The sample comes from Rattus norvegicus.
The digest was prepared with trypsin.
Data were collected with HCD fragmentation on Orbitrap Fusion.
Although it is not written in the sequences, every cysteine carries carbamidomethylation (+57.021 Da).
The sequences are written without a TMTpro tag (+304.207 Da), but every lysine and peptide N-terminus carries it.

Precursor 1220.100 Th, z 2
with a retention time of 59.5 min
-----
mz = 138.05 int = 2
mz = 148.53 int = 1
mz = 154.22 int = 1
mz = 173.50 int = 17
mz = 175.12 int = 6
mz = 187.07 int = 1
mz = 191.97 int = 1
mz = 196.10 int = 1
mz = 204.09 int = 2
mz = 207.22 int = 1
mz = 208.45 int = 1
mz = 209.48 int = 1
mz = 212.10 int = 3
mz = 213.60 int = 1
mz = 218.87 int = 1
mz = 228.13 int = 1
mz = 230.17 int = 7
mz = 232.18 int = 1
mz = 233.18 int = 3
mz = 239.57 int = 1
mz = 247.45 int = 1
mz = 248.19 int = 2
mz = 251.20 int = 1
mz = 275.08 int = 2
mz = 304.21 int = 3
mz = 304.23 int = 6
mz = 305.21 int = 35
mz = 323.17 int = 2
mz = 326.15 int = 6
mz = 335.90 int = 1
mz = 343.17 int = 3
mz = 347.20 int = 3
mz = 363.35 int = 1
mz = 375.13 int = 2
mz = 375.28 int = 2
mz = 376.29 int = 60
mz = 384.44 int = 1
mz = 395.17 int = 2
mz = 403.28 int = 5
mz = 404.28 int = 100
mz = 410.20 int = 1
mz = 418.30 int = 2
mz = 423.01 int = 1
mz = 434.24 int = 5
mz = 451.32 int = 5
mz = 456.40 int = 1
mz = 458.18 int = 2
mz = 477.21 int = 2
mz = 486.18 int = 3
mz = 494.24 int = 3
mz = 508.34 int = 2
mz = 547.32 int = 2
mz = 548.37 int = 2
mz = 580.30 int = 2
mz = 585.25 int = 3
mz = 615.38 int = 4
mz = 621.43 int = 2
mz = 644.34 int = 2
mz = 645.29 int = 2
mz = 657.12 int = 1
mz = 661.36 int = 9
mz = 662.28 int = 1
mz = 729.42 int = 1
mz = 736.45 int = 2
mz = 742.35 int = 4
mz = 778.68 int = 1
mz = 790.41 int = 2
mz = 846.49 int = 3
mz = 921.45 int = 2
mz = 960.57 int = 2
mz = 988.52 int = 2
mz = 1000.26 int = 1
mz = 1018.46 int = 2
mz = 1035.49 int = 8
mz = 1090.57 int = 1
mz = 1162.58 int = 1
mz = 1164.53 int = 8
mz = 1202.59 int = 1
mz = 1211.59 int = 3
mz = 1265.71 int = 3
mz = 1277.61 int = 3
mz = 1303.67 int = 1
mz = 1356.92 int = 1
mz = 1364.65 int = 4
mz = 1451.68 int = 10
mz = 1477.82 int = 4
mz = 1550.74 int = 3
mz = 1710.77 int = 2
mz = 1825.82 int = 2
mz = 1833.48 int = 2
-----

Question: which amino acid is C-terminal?
R = arginine.

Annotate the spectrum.
175.12 -> y1 +R | 347.20 -> y3 +TA | 434.24 -> y4 +S | 547.32 -> y5 +I | 661.36 -> y6 +N | 790.41 -> y7 +E | 921.45 -> y8 +M | 1035.49 -> y9 +N | 1164.53 -> y10 +E | 1277.61 -> y11 +I | 1364.65 -> y12 +S | 1451.68 -> y13 +S | 1550.74 -> y14 +V | 1710.77 -> y15 +C | 1018.46 -> y18++ +PNN | 404.28 -> b1 +V | 615.38 -> b3 +PN | 729.42 -> b4 +N | 988.52 -> b6 +CV | 1162.58 -> b8 +SS | 644.34 -> y6-NH3 | 376.29 -> a1 | 1211.59 -> prec-NH3++ | 212.10 -> int PN | 228.13 -> int NI | 275.08 -> int NC | 326.15 -> int PNN | 375.13 -> int ENM | 486.18 -> int PNNC | 585.25 -> int PNNCV | 305.21 -> intact tag

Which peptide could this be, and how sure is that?
1) VPNNCVSSIENMENISTAR - 99%